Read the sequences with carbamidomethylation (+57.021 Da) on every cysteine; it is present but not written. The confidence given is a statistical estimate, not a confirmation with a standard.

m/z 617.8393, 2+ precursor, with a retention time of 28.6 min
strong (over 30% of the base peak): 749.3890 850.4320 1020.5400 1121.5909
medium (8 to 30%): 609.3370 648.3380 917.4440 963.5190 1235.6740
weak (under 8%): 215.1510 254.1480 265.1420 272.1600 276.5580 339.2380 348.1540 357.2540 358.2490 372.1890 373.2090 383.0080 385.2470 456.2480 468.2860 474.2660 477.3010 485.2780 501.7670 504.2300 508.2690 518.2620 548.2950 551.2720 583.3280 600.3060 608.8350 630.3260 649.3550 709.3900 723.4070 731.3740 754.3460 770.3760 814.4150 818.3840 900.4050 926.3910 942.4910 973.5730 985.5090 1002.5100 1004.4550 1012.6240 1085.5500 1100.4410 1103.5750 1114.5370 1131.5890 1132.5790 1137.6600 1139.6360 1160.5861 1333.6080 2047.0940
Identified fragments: 372.19 is y4, 485.28 is y5 +L, 648.34 is y6 +Y, 749.39 is y7 +T, 850.43 is y8 +T, 963.52 is y9 +I, 1020.54 is y10 +G, 1121.59 is y11 +T, 272.16 is b3 +LTG, 385.25 is b4 +I, 630.33 is y6-H2O, 731.37 is y7-H2O, 501.77 is y10-H2O++, 1103.58 is y11-H2O, 254.15 is b3-H2O, 468.29 is b5-H2O, 357.25 is a4, 608.84 is precursor-H2O++, 373.21 is internal TGIT
Assignment: LTGITTYLAD(-h2o)GK
Confidence: 0.85
Could also be: something else, probability 0.15
PTMs: dehydration on D10
Molecular formula: C56H91N13O18
Precursor mass error: +2.9 ppm
Explained intensity: 71%
Residues whose order the peaks leave open: A9-K12

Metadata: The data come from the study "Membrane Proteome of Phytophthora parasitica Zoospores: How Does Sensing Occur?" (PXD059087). Biological source: Phytophthora nicotianae. Experimental condition: material: zoospore flagella membrane fraction; time: zoospore stage; medium: V8 liquid medium, then 2% water agar for 7 days, zoospores released in water; extract: membrane-enriched (Mem-PER), SDS-PAGE gel band in-gel tryptic digest. Digested with trypsin. Acquisition instrument: timsTOF Pro.